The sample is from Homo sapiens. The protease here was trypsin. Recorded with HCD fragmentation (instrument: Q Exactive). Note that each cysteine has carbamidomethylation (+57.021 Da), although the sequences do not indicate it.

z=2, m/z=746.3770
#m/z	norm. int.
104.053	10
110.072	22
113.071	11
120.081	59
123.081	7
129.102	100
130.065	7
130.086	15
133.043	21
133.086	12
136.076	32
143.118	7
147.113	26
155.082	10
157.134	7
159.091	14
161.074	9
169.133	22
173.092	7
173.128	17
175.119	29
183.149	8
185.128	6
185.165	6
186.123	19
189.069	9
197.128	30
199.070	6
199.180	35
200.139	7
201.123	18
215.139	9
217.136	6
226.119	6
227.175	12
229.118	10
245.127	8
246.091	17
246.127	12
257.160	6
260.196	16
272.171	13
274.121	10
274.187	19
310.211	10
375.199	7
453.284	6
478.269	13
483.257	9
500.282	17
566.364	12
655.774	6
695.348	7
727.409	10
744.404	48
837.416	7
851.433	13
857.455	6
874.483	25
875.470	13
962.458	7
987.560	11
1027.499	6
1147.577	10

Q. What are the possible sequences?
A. GMGVCLFNLPEVR, almost certain, 99%

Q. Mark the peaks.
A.
104.05: immonium M
120.08: immonium F
133.04: immonium C(cam)
161.07: a2+
175.12: y1+
189.07: b2+
246.09: b3+
257.16: y2-NH3+
274.19: y2+
483.26: y4-NH3+
500.28: y4+
727.41: y6+
857.46: y7-NH3+
874.48: y7+
987.56: y8+